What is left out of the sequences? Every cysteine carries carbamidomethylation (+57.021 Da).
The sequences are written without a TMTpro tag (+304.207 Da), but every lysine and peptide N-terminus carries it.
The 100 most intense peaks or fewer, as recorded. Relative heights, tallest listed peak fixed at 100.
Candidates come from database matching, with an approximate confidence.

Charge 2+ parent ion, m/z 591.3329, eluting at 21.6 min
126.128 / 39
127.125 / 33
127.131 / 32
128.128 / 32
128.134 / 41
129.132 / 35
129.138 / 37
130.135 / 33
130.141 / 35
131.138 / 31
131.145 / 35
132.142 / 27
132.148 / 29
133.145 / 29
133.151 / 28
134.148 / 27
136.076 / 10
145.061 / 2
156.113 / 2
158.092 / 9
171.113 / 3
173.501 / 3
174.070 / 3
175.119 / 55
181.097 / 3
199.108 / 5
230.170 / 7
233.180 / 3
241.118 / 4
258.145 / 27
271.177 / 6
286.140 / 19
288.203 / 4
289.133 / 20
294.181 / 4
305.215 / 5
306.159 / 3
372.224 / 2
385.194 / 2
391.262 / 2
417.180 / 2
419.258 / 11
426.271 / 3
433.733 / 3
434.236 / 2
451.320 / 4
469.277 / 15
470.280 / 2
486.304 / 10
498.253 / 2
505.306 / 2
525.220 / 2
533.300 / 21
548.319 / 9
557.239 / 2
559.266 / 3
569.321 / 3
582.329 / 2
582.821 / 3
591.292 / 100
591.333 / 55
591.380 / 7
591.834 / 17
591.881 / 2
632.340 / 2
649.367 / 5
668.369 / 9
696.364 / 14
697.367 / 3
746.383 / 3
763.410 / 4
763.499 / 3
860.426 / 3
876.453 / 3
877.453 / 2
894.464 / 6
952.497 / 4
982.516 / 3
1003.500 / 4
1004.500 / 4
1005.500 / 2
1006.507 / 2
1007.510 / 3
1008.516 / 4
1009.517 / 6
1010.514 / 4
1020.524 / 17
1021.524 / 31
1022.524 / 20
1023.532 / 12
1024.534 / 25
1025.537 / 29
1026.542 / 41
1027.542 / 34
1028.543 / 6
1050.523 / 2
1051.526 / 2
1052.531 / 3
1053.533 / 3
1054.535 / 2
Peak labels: y1 +R (175.119), y2 +I (288.203), y4 +PT (486.304), y5 +Y (649.367), y6 +N (763.410), b1 +N (419.258), b2 +N (533.300), b3 +Y (696.364), b5 +PT (894.464), y1-NH3 (158.092), y2-NH3 (271.177), y3-NH3 (372.224), y4-NH3 (469.277), y5-NH3 (632.340), y6-NH3 (746.383), b5-H2O (876.453), a1 (391.262), a2 (505.306), a3 (668.369), p-H2O^2 (582.329), p-NH3^2 (582.821), p^2 (591.333), imm(Y) (136.076), tag ion (305.215), reporter ion (126.128), reporter ion (127.125), reporter ion (127.131), reporter ion (128.128), reporter ion (128.134), reporter ion (129.132), reporter ion (129.138), reporter ion (130.135), reporter ion (130.141), reporter ion (131.138), reporter ion (131.145), reporter ion (132.142), reporter ion (132.148), reporter ion (133.145), reporter ion (133.151), reporter ion (134.148), y4-NH3+i (470.280), p^2+i (591.834), b3+i (697.367), b5-H2O+i (877.453)
Match: NNYPTIR
Posterior probability: 50%
Could also be: NNYPTLR - 50%
The sequence fits with Ile and with Leu.

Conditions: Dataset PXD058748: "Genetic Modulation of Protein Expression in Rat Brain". organism=Rattus norvegicus. Recorded for this sample: material: whole brain. The proteins underwent trypsin digestion. Instrument: Orbitrap Fusion; fragmentation: HCD.